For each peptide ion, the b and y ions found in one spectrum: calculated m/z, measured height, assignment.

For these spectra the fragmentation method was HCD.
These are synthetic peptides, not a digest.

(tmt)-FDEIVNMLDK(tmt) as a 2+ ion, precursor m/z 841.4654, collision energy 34
#1 376.276;100 y1
#2 377.239;18 b1
#3 491.303;25 y2
#4 492.266;44 b2
#5 604.387;20 y3
#6 621.308;53 b3
#7 734.392;43 b4
#8 735.427;24 y4
#9 833.461;33 b5
#10 849.470;34 y5
#11 947.504;31 b6
#12 948.539;32 y6
#13 1061.623;20 y7
#14 1078.544;15 b7
#15 1190.665;21 y8
#16 1191.628;16 b8
#17 1306.655;44 b9

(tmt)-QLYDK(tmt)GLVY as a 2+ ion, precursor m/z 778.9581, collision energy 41
#1 182.081;2 y1
#2 358.229;100 b1
#3 471.313;53 b2
#4 553.834;16 b5++
#5 582.345;44 b6++
#6 634.376;21 b3
#7 638.887;26 b7++
#8 688.421;6 b8++
#9 749.403;93 b4
#10 808.513;37 y5
#11 923.540;16 y6
#12 1086.603;11 y7
#13 1199.687;9 y8

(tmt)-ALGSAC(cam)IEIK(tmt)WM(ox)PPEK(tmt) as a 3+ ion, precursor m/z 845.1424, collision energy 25
#1 301.207;14 b1
#2 350.216;5 y4++
#3 376.276;18 y1
#4 414.291;14 b2
#5 558.345;5 b4
#6 602.371;5 y3
#7 695.402;9 y7++
#8 699.424;100 y4
#9 751.444;45 b10++
#10 751.944;41 y8++
#11 816.465;9 y9++
#12 844.484;41 b11++
#13 918.002;100 b12++
#14 953.023;5 y11++
#15 1031.539;14 b8
#16 1032.539;23 y6
#17 1060.568;14 y14++
#18 1117.110;9 y15++
#19 1389.797;5 y7

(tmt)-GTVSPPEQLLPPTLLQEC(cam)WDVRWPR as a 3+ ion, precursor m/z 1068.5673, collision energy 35
#1 175.119;13 y1
#2 272.172;13 y2
#3 357.214;72 y5++
#4 388.239;20 b2
#5 458.251;11 y3
#6 487.308;41 b3
#7 574.340;100 b4
#8 587.782;14 y8++
#9 713.421;35 y5
#10 897.488;30 b7
#11 928.467;7 y14++
#12 976.994;89 y15++
#13 1014.527;5 y7
#14 1025.547;46 b8
#15 1033.536;10 y16++
#16 1090.078;9 y17++
#17 1138.631;32 b9
#18 1154.107;7 y18++
#19 1251.715;45 b10
#20 1267.155;12 y20++
#21 1315.681;41 y21++
#22 1359.197;16 y22++
#23 1459.255;5 y24++

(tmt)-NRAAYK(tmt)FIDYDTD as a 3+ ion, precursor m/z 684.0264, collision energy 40
#1 134.045;24 y1
#2 235.092;64 y2
#3 250.661;24 b2++
#4 286.179;4 b3++
#5 321.698;4 b4++
#6 344.213;12 b1
#7 403.230;4 b5++
#8 500.314;12 b2
#9 581.858;28 b6++
#10 642.388;12 b4
#11 655.393;36 b7++
#12 711.935;16 b8++
#13 769.448;100 b9++
#14 805.452;16 b5
#15 850.980;8 b10++
#16 908.493;32 b11++
#17 1245.620;4 y8

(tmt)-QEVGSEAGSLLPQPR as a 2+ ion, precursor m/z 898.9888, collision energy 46
#1 175.119;38 y1
#2 272.172;47 y2
#3 358.229;88 b1
#4 400.230;4 y3
#5 487.271;100 b2
#6 497.283;41 y4
#7 586.340;33 b3
#8 610.367;10 y5
#9 643.361;27 b4
#10 723.451;4 y6
#11 730.393;25 b5
#12 810.483;2 y7
#13 859.436;35 b6
#14 867.505;4 y8
#15 930.473;11 b7
#16 938.542;11 y9
#17 987.494;19 b8
#18 1067.584;2 y10
#19 1074.526;16 b9
#20 1154.616;1 y11
#21 1211.638;6 y12
#22 1310.706;4 y13
#23 1622.859;1 b14

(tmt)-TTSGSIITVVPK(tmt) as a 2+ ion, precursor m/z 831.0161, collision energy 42
#1 331.218;17 b1
#2 376.276;23 y1
#3 432.266;10 b2
#4 473.328;100 y2
#5 519.298;8 b3
#6 572.397;10 y3
#7 576.319;12 b4
#8 663.351;48 b5
#9 671.465;2 y4
#10 772.513;3 y5
#11 776.435;34 b6
#12 885.597;1 y6
#13 889.519;18 b7
#14 990.567;16 b8
#15 1089.635;4 b9
#16 1188.704;2 b10

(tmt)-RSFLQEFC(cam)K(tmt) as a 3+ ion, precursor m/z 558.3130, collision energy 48
#1 193.639;36 b1++
#2 237.155;48 b2++
#3 268.657;5 y2++
#4 310.690;32 b3++
#5 367.232;18 b4++
#6 376.276;100 y1
#7 386.271;28 b1
#8 431.261;46 b5++
#9 473.303;9 b2
#10 495.782;24 b6++
#11 536.306;94 y2
#12 569.316;2 b7++
#13 620.372;18 b3
#14 683.375;28 y3
#15 733.456;23 b4
#16 812.417;11 y4
#17 861.514;11 b5
#18 940.476;3 y5
#19 990.557;9 b6
#20 1137.625;1 b7

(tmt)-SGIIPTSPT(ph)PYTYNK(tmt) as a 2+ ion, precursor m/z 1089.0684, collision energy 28
#1 317.202;6 b1
#2 374.224;5 b2
#3 376.276;14 y1
#4 487.308;41 b3
#5 490.319;8 y2
#6 600.392;100 b4
#7 653.382;5 y3
#8 754.430;9 y4
#9 789.376;4 y11++
#10 798.492;6 b6
#11 885.524;14 b7
#12 1014.546;59 y6
#13 1163.591;3 b9
#14 1292.613;7 y8
#15 1577.745;11 y11